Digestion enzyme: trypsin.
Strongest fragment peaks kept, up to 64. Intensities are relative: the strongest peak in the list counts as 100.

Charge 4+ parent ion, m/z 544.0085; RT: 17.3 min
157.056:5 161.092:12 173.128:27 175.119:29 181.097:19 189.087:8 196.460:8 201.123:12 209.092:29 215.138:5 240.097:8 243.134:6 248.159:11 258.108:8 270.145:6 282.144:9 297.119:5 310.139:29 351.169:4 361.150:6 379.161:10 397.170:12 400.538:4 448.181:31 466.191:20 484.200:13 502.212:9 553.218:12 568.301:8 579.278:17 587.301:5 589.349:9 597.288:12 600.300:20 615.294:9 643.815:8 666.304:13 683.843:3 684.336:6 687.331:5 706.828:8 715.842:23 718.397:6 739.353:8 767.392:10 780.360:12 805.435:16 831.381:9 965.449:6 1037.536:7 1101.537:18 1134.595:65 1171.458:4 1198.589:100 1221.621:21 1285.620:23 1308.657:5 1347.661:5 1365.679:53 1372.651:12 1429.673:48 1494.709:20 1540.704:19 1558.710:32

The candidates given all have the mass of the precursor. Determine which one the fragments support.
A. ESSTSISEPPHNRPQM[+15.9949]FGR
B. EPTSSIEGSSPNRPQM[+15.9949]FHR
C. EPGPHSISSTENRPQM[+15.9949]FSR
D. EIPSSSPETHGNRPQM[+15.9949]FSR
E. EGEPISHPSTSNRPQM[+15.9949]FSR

Option B.

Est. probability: 0.99
Identified fragments:
m/z 175.119: y1+
m/z 831.381: y6+
m/z 1101.537: y8+
m/z 1198.589: y9+
m/z 1285.620: y10+
m/z 1372.651: y11+
m/z 1429.673: y12+
m/z 1558.710: y13+
m/z 502.212: b5+
m/z 615.294: b6+
m/z 767.392: y6-CH4SO+
m/z 1037.536: y8-CH4SO+
m/z 1134.595: y9-CH4SO+
m/z 1221.621: y10-CH4SO+
m/z 1308.657: y11-CH4SO+
m/z 1365.679: y12-CH4SO+
m/z 706.828: y12-NH3++
m/z 1494.709: y13-CH4SO+
m/z 1540.704: y13-H2O+
m/z 965.449: y17-NH3++
m/z 209.092: b2-H2O+
m/z 310.139: b3-H2O+
m/z 397.170: b4-H2O+
m/z 484.200: b5-H2O+
m/z 597.288: b6-H2O+
m/z 587.301: a6+
m/z 161.092: int. TS-CO
m/z 173.128: int. SI-CO
m/z 189.087: int. TS
m/z 201.123: int. SI
m/z 215.138: int. IE-CO
m/z 243.134: int. IE